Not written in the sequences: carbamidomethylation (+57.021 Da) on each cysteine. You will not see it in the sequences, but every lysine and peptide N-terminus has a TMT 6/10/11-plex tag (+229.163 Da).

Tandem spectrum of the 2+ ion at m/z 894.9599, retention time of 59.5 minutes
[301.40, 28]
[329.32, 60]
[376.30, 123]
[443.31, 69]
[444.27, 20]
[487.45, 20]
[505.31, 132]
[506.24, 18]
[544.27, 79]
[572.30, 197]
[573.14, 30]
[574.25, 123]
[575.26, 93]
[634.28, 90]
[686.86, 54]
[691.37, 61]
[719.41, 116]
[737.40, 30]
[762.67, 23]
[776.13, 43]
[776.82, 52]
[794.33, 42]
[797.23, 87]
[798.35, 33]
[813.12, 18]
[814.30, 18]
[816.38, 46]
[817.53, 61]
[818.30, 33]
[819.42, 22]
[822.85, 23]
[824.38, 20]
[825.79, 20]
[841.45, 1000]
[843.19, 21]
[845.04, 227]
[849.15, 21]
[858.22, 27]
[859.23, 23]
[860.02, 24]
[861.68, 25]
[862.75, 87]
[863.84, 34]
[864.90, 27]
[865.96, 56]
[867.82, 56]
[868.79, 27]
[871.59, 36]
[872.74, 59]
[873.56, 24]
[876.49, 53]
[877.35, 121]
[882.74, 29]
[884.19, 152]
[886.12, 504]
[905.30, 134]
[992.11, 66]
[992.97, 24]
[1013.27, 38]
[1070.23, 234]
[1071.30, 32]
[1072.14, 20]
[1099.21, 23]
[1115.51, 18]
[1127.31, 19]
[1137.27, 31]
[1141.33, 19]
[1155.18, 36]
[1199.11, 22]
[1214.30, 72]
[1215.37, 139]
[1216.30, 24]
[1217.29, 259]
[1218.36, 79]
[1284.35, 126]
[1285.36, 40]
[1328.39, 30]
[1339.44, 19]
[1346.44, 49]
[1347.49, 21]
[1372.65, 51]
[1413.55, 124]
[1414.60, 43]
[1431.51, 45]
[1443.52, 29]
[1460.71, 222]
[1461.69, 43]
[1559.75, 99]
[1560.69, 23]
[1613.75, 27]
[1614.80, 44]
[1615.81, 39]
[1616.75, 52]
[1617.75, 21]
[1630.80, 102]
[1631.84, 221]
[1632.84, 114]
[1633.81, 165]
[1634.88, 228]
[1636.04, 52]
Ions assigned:
y(1) +K: 376.30
y(2) +E: 505.31
y(3) +E: 634.28
y(4) +Y: 797.23
y(5) +S: 884.19
y(7) +GE: 1070.23
y(8) +F: 1217.29
y(9) +E: 1346.44
y(10) +N: 1460.71
b(1) +V: 329.32
b(2) +N: 443.31
b(3) +E: 572.30
b(4) +F: 719.41
b(6) +GE: 905.30
b(9) +SYE: 1284.35
b(10) +E: 1413.55
y(10)-NH3: 1443.52
a(3): 544.27
a(4): 691.37
a(6): 877.35
p-H2O(2+): 886.12
b(2) iso1: 444.27
y(2) iso1: 506.24
b(3) iso1: 573.14
y(4) iso1: 798.35
y(7) iso1: 1071.30
y(8) iso1: 1218.36
b(9) iso1: 1285.36
y(9) iso1: 1347.49
b(10) iso1: 1414.60
y(10) iso1: 1461.69
Proposed peptide: VNEFGESYEEK 99%
Modifications: only the fixed ones
Formula: C74[13C]8H123N15[15N]2O27
Intensity explained: 42%
Backbone bonds with an ion: 9 of 10
Protein match: Lipid scramblase CLPTM1L (CLPTM1L, Q96KA5)
Protein positions: 520-530
Neutral mass: 1787.905 Da
Residues whose order the peaks leave open: G5-E6

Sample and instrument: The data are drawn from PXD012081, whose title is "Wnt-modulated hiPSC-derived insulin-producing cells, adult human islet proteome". The analysed material came from Homo sapiens. Recorded for this sample: run type: fraction series; material: hiPSC-derived pancreatic endocrine cells and adult pancreatic islets (mixed in TMT pool); extract: basic pH reversed-phase peptide fraction. Protease used: trypsin. Spectra were recorded on Orbitrap Fusion using CID fragmentation. Expect fragment mass errors of up to 0.5 m/z.